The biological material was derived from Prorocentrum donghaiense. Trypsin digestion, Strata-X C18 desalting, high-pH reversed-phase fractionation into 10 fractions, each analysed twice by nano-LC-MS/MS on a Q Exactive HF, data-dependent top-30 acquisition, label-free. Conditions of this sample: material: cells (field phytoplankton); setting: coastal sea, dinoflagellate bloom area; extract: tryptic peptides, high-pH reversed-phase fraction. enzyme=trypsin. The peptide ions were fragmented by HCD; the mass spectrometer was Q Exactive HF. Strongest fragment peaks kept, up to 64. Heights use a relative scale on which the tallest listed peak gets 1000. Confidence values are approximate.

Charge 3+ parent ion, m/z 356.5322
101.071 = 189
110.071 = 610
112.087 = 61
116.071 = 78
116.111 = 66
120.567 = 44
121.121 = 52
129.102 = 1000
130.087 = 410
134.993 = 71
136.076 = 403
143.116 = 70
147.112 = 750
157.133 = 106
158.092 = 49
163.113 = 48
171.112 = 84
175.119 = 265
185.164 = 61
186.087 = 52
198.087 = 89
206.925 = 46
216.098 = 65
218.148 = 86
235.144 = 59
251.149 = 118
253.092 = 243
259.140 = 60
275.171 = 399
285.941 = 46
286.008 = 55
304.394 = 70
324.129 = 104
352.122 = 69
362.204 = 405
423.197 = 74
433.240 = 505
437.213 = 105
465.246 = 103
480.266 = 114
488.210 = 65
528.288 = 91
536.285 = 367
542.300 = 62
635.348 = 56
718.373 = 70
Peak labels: 147.112 y1 | 218.148 y2 | 275.171 y3 | 362.204 y4 | 433.240 y5 | 718.373 y8 | 465.246 b4 | 536.285 b5 | 635.348 b6 | 129.102 y1-H2O | 130.087 y1-NH3 | 185.164 a2 | 143.116 int(AV-CO) | 171.112 int(AV) | 198.087 int(ASG-H2O) | 216.098 int(ASG) | 251.149 int(LH) | 253.092 int(HD) | 324.129 int(HDA) | 423.197 int(HDAV) | 437.213 int(LHDA) | 110.071 immonium H
Top candidate: VLHDAVASGAK (prob. 0.99)
Modifications: none | Chemical formula: C46H78N14O15 | Mass error: -2.2 ppm | Bond coverage: 8 of 10 | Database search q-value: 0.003 | Protein: Uncharacterized protein (PCOR1329_LOCUS39480, A0ABN9TJC8) | Precursor neutral mass: 1066.575 Da | Cleavage: one end was not made by the enzyme | Residues the ladder does not order: V1-H3